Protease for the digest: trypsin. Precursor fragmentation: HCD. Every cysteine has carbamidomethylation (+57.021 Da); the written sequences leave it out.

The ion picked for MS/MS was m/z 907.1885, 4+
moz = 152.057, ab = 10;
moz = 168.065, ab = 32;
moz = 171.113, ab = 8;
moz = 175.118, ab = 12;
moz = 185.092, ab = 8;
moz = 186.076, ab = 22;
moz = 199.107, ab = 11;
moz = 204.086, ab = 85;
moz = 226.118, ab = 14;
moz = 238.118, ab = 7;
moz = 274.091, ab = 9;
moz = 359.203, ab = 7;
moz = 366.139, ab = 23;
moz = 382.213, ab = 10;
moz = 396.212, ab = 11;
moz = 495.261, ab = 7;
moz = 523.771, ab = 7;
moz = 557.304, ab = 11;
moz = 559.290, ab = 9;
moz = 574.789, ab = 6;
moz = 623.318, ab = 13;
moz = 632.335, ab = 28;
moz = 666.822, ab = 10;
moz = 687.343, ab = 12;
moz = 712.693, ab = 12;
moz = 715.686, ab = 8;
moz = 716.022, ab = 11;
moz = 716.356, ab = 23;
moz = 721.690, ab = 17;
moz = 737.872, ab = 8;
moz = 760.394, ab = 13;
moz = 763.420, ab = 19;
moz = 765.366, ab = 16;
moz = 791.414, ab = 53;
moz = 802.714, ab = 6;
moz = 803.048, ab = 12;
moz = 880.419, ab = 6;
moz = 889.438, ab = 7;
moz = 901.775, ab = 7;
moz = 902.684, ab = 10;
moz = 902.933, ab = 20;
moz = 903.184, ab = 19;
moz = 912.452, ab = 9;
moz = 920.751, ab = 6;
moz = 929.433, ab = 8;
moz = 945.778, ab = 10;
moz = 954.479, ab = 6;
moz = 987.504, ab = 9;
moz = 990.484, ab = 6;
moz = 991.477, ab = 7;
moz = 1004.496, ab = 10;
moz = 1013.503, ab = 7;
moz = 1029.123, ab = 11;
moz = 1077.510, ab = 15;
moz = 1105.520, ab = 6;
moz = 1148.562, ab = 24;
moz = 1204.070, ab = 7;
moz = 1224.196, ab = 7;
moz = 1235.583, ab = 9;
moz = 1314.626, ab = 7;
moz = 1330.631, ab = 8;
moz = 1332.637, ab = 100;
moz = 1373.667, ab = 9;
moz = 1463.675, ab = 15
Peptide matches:
1. TTRPTPHPTGAQTQTTFTTHMPSASTEQPTATSR: firm
Modifications: none
Formula: C151H241N47O55S
Precursor error: +0.6 ppm
Matched intensity: 59%
Neutral mass: 3624.725 Da
Residues the ladder does not order: T1-R3, P4-T5, P6-H7, P8-T9, T13-Q14, T15-F17, P29-S33
Annotation: y1 (175.118) | y6 (632.335) | y7 (760.394) | y8 (889.438) | y9 (990.484) | y10 (1077.510) | y11 (1148.562) | y12 (1235.583) | y13 (1332.637) | y13++ (666.822) | y14 (1463.675) | y27+++ (945.778) | b3 (359.203) | b5 (557.304) | b7 (791.414) | b7++ (396.212) | b9++ (495.261) | b10++ (523.771) | b11++ (559.290) | b12++ (623.318) | b14++ (737.872) | b17++ (912.452) | b19++ (1013.503) | b20+++ (721.690) | b21+++ (765.366) | y13-H2O (1314.626) | b2-H2O (185.092) | b19-H2O++ (1004.496) | a7 (763.420) | prec-H2O++++ (902.684) | prec-NH3++++ (902.933) | internal PT-CO (171.113) | internal PT (199.107) | internal QP (226.118) | prec-NH3++++ isotope (903.184)